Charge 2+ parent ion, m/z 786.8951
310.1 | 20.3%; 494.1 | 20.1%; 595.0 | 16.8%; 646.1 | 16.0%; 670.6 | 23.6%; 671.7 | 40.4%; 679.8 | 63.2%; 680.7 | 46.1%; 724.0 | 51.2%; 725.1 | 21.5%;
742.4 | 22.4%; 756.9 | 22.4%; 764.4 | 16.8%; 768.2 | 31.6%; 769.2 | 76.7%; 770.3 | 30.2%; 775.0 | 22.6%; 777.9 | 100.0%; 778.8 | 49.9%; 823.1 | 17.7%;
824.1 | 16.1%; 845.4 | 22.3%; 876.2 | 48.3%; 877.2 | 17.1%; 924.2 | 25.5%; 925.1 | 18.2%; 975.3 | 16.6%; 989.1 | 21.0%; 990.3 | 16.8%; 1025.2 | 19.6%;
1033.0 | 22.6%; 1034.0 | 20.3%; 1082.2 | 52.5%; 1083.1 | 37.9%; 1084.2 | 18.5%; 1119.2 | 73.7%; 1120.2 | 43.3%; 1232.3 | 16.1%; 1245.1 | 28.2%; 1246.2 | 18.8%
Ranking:
  ITLYGTTVETTDMK: 0.99
PTMs: none
Chemical formula: C68H113N15O25S
Precursor error: +0.2 ppm
Share of listed intensity explained: 42%
Backbone bonds with an ion: 9 of 13
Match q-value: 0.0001
Measured neutral mass: 1571.776 Da
Order not fixed by the main ion series: I1-T2, T11-K14
Matched peaks:
y4+ 494.1
y5+ 595.0
y6+ 724.0
y7+ 823.1
y8+ 924.2
y9+ 1025.2
y10+ 1082.2
y11+ 1245.1
y12++ 679.8
y12-H2O++ 670.6
b3-H2O+ 310.1
p-H2O++ 777.9
y6+ isotope 725.1
y8+ isotope 925.1
y10+ isotope 1083.1
y11+ isotope 1246.2

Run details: Digestion protease: trypsin. Precursors were fragmented using CID. MS2 resolution: low (0.5 m/z tolerance).